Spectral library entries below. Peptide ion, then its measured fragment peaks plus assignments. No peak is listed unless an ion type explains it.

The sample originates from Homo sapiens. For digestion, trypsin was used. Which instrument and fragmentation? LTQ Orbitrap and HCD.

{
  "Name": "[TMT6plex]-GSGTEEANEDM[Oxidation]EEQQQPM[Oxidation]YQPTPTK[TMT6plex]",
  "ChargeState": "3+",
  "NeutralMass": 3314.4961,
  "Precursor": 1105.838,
  "peakList": [[230.171,92,"cleaved tag"],[245.095,219,"internal PM[Oxidation]"],[257.125,55,"internal QQ"],[287.691,77,"y3++"],[292.129,53,"internal YQ"],[376.276,121,"y1"],[408.158,70,"internal PM[Oxidation]Y"],[536.217,148,"internal QPM[Oxidation]Y"],[574.376,597,"y3"],[654.345,71,"y9++"],[661.335,107,"b5"],[675.424,94,"y4"],[772.476,1000,"y5"],[790.377,147,"b6"],[861.413,183,"b7"],[882.521,55,"y6-H2O"],[883.510,149,"y6-NH3"],[900.535,72,"y6"],[975.456,138,"b8"],[1063.598,108,"y7"],[1219.525,238,"b10"],[1243.689,168,"y9-CH4SO"],[1307.686,147,"y9"]]
}
Estimated probability: 99%

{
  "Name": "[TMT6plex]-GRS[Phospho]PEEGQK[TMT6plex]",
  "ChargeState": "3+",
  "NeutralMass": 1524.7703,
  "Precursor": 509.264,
  "peakList": [[102.055,72,"imm E"],[222.150,140,"b2++"],[230.170,226,"cleaved tag"],[256.661,420,"b3-H3PO4++"],[305.649,343,"b3++"],[376.276,305,"y1"],[418.697,102,"b5++"],[458.750,72,"y6++"],[476.605,1000,"parent-H3PO4+++"],[483.219,99,"b6++"],[503.260,141,"parent-H2O+++"],[504.334,74,"y2"],[512.314,185,"b3-H3PO4"],[561.356,318,"y3"],[690.398,210,"y4"],[916.493,270,"y6"]]
}
Estimated probability: 99%

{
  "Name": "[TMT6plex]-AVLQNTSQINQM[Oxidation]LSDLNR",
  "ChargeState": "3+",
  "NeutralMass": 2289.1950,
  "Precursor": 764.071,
  "peakList": [[175.119,178,"y1"],[230.170,306,"cleaved tag"],[400.275,406,"b2"],[402.246,594,"y3"],[487.738,138,"y8-H2O++"],[513.359,774,"b3"],[517.275,155,"y4"],[604.304,527,"y5"],[641.418,1000,"b4"],[717.389,309,"y6"],[755.464,573,"b5"],[800.428,180,"y7-CH4SO"],[943.540,176,"b7"],[1042.528,477,"y9-CH4SO"],[1071.601,522,"b8"],[1106.518,156,"y9"]]
}
Estimated probability: 99%

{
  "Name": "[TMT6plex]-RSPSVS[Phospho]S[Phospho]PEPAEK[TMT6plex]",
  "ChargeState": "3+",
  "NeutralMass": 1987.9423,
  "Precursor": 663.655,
  "peakList": [[230.170,258,"cleaved tag"],[329.198,89,"b4++"],[337.207,330,"y4++"],[376.276,255,"y1"],[378.732,103,"b5++"],[413.242,193,"b6-H3PO4++"],[505.319,193,"y2"],[576.355,162,"y3"],[609.788,113,"b9-H3PO4++"],[673.408,1000,"y4"],[784.439,93,"y5-H2O"],[899.503,387,"y6"]]
}
Estimated probability: 98%